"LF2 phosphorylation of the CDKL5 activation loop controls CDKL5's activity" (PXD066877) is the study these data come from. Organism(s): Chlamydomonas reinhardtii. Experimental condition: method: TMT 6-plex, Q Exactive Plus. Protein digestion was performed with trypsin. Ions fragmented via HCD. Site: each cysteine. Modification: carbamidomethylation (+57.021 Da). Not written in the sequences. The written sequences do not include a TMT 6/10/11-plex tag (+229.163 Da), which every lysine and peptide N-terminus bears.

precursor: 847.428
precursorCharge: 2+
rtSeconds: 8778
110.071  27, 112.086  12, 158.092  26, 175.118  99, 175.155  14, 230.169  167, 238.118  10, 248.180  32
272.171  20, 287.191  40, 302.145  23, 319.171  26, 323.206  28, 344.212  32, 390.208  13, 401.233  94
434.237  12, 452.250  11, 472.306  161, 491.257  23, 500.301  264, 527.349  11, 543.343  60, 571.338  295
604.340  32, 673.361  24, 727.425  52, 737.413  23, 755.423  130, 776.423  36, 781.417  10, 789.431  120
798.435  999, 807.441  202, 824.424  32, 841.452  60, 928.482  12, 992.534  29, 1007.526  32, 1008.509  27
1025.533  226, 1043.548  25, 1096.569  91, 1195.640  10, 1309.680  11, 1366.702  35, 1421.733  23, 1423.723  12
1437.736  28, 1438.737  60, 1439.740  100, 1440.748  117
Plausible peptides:
- GGGVAPSPAS(ph)LTAGSR (0.98)
Modified residues: phosphorylation on S10
Molecular formula: C65[13C]4H118N20[15N]O26P
Monoisotopic mass: 1692.8399 Da
Matched intensity: 75%
Cleavages seen: 11 of 15
Peaks accounted for: y1 +R 175.118, y3 +GS 319.171, y4 +A 390.208, y5 +T 491.257, y6 +L 604.340, b1 +G 287.191, b2 +G 344.212, b3 +G 401.233, b4 +V 500.301, b5 +A 571.338, b7 +PS 755.423, y1-NH3 158.092, y3-NH3 302.145, y7-H3PO4 673.361, y9-H3PO4 841.452, y10-H3PO4 928.482, y11-H3PO4 1025.533, y12-H3PO4 1096.569, y13-H3PO4 1195.640, y15-H3PO4 1309.680, b7-H2O 737.413, b10-H3PO4 992.534, a4 472.306, a5 543.343, a7 727.425, precursor-H3PO4^2 798.435, immonium R-NH3 112.086, cleaved tag 230.169